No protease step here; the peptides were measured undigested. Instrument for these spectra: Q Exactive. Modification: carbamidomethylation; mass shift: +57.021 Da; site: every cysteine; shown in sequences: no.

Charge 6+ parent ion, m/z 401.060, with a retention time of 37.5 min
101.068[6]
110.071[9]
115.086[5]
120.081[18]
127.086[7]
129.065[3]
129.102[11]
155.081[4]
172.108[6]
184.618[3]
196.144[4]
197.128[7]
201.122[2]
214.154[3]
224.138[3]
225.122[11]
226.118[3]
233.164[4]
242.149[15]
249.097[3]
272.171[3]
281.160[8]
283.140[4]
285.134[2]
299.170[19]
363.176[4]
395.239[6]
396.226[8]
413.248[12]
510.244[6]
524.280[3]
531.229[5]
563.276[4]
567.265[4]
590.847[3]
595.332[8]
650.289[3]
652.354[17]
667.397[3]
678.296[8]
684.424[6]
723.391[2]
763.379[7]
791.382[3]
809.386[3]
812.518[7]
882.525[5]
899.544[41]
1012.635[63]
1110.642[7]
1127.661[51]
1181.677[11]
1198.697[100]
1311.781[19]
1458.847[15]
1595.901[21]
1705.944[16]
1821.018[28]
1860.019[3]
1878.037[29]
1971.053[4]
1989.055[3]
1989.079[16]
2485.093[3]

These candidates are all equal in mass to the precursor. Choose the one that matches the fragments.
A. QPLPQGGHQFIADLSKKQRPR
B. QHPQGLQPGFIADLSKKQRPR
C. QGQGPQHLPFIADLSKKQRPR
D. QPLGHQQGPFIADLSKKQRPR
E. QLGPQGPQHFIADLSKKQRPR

E - QLGPQGPQHFIADLSKKQRPR.

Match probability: 0.99
Assigned peaks: 110.071 is Imm-H, 120.081 is Imm-F, 127.086 is int GP-CO, 155.081 is int GP, 201.122 is int LS, 214.154 is a2, 224.138 is b2-H2O, 225.122 is b2-NH3, 226.118 is int PQ, 242.149 is b2, 272.171 is y2, 281.160 is b3-H2O, 283.140 is int GPQ, 285.134 is int HF, 299.170 is b3, 363.176 is int PQH, 396.226 is b4, 510.244 is int PQHF, 524.280 is b5, 590.847 is y10-H2O++, 667.397 is y5-NH3, 684.424 is y5, 812.518 is y6, 882.525 is y7-NH3, 899.544 is y7, 1012.635 is y8, 1110.642 is y9-NH3, 1127.661 is y9, 1181.677 is y10-NH3, 1198.697 is y10, 1311.781 is y11, 1458.847 is y12, 1595.901 is y13, 1705.944 is y14-H2O, 1821.018 is y15, 1860.019 is y16-H2O, 1878.037 is y16, 1989.079 is y17-NH3